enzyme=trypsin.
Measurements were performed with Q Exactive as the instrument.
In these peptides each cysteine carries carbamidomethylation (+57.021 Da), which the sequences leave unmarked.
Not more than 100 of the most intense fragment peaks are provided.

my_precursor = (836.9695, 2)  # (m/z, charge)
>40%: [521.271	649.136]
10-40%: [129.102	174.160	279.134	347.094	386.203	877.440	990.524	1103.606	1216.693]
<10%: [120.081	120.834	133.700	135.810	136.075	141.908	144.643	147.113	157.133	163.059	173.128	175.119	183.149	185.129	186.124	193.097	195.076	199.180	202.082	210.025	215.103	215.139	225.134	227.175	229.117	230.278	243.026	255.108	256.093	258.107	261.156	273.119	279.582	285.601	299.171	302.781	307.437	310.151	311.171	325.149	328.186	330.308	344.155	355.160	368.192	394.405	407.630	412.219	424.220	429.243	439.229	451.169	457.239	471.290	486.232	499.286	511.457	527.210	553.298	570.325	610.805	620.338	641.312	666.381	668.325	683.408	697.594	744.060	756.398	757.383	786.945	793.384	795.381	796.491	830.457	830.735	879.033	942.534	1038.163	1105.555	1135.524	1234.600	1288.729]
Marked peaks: 521.271 = y4 | 1103.606 = y9 | 990.524 = y8 | 877.440 = y7 | 386.203 = b4 | 1216.693 = y10 | 129.102 = y1-H2O | 273.119 = NSA internal | 457.239 = b5 | 570.325 = b6 | 439.229 = y7(2+) | 136.075 = immonium Y | 299.171 = b3 | 553.298 = b6-NH3 | 157.133 = a2 | 261.156 = y2 | 620.338 = y5 | 683.408 = b7 | 368.192 = b4-H2O | 666.381 = b7-NH3 | 424.220 = y3 | 796.491 = b8 | 255.108 = NSA-H2O internal | 185.129 = b2 | 147.113 = y1 | 429.243 = a5
Ranking:
  AINSAILLEQVPYNK [almost certain, 99%]
Modifications: none
Monoisotopic mass: 1671.9196 Da
Precursor mass error: +2.9 ppm
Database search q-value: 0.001
Order taken from the database: A1-I2, E9-Q10